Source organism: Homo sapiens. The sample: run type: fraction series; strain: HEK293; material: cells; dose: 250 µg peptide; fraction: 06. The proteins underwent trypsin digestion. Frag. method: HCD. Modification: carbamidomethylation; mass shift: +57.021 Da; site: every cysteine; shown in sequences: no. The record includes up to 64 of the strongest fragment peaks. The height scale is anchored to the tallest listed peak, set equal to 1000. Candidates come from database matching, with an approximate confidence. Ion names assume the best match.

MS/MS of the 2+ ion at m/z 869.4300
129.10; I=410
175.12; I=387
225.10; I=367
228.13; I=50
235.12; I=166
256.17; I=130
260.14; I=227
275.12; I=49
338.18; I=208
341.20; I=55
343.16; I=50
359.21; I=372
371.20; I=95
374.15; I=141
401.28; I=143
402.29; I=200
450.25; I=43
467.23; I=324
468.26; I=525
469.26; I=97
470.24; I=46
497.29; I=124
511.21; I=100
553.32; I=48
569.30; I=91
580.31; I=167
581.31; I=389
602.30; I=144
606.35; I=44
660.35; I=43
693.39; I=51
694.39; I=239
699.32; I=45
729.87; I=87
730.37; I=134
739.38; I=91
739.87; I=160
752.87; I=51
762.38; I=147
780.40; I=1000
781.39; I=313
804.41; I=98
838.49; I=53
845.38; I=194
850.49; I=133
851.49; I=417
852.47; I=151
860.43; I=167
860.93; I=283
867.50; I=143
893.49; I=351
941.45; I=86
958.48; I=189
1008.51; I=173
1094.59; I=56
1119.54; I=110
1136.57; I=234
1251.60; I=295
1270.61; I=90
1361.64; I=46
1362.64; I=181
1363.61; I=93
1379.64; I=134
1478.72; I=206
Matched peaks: y3 +HSK at 371.20, y4 +P at 468.26, y5 +T at 569.30, y7 +PN at 780.40, y8 +L at 893.49, y9 +D at 1008.51, y10 +Q at 1136.57, y11 +D at 1251.60, y12 +Q at 1379.64, y13 +V at 1478.72, y13^2 at 739.87, b2 +MK at 260.14, b3 +V at 359.21, b5 +QD at 602.30, b6 +Q at 730.37, b7 +D at 845.38, b8 +L at 958.48, b11 +PNT at 1270.61, b13^2 +PH at 752.87, y1-H2O at 129.10, y4-H2O at 450.25, y7-H2O at 762.38, y10-NH3 at 1119.54, y12-H2O at 1361.64, y12-NH3 at 1362.64, b3-H2O at 341.20, b4-H2O at 469.26, b4-NH3 at 470.24, b8-NH3 at 941.45, prec-H2O^2 at 860.43, prec-NH3^2 at 860.93, internal HS at 225.10, internal VQ at 228.13, internal PH at 235.12, internal VQD at 343.16
Proposed peptide: MKVQDQDLPNTPHSK
How sure: very strong, 99%
Mods: none; Share of listed intensity explained: 61%; Measured neutral mass: 1736.845 Da; Stretches of unproven order: M1-K2, P9-N10, S14-K15